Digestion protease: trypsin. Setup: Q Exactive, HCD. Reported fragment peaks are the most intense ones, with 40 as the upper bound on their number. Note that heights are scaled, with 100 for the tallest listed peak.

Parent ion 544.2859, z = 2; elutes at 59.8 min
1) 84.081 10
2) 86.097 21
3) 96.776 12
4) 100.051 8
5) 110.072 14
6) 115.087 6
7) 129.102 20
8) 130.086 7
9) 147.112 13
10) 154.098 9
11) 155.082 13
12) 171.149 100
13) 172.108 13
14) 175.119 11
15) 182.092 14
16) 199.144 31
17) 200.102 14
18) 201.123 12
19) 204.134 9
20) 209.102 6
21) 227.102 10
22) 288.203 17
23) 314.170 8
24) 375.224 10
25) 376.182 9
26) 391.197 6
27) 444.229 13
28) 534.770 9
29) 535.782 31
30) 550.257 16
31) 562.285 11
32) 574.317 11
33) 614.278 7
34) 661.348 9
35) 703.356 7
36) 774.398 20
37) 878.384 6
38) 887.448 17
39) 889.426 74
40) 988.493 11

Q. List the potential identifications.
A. VVDAEAQVEK (99%)

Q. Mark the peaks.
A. a2 (171.15) | y8 (889.43) | b2 (199.14) | y7 (774.40) | y1-18 (129.10) | int. AQ (200.10) | int. AQ-28 (172.11) | y1 (147.11) | y9 (988.49) | y5 (574.32) | Imm-K-17 (84.08) | y3 (375.22) | b3 (314.17) | y6 (703.36) | y1-17 (130.09)

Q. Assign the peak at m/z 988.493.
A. Peak m/z 988.493 -> y9: the last 9 residues (VDAEAQVEK), charge 1+.

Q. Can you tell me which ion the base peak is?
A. m/z 171.149 is identified as a2, representing the first 2 residues (VV), charge 1+, minus CO.

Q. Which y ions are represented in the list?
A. y1, y3, y5, y6, y7, y8 and y9.

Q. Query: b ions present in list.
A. b2 and b3.